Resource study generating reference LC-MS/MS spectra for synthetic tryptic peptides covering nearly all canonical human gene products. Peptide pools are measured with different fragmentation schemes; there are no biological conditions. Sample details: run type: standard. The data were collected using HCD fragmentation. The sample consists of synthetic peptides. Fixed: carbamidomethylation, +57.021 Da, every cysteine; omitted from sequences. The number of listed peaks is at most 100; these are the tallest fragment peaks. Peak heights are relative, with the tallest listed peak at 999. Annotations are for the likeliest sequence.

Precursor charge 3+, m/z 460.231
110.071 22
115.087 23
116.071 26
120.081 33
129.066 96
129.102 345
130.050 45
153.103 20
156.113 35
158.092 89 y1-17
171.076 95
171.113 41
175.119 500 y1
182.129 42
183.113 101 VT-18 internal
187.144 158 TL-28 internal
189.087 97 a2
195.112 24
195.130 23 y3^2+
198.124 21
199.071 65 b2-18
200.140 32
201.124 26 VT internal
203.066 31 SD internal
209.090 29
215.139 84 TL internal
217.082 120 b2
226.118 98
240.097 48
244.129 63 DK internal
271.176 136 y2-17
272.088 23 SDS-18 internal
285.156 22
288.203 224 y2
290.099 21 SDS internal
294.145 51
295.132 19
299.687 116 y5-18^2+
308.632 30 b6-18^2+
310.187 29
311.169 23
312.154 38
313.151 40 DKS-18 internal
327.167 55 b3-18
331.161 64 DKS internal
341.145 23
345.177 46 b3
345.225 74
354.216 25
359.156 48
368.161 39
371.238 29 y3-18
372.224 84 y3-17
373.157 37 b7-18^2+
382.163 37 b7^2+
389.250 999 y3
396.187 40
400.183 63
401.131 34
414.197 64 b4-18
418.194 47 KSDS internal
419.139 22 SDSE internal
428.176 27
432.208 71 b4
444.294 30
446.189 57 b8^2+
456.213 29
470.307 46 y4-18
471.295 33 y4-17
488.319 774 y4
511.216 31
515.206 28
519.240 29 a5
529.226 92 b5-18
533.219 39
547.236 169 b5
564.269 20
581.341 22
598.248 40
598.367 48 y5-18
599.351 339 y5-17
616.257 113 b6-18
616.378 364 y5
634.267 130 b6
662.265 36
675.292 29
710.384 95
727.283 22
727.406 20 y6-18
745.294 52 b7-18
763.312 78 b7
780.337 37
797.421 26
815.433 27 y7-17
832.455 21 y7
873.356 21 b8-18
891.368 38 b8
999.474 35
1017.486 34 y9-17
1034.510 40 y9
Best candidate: TDKSDSEQVTLR (99%)
Chemical formula: C55H95N17O24; Monoisotopic mass: 1377.6736 Da